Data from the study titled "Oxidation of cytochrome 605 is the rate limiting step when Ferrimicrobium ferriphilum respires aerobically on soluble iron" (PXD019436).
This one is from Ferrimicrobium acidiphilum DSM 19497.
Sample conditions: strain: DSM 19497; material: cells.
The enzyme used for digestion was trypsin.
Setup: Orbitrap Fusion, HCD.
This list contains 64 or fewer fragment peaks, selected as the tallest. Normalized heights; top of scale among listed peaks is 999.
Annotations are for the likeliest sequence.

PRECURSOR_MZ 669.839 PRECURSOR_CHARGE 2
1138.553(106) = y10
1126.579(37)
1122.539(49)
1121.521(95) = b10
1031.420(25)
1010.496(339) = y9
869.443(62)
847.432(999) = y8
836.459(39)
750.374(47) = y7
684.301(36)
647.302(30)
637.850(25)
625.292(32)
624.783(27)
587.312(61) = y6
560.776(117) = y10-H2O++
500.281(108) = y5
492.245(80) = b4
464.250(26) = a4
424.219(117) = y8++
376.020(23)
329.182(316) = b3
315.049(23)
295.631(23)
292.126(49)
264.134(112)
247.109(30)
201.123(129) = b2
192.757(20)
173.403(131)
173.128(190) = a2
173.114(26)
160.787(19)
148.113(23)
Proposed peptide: TVQYPYSPANAK
Estimated probability: 99%
Other candidates: none close
Elemental formula: C61H91N15O19 | Calculated monoisotopic mass: 1337.6616 Da | Explained intensity: 76% | Bond coverage: 7 of 11 | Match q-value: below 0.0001 | Source protein: Oligopeptide-binding protein AppA (appA1, A0A0D8FR19)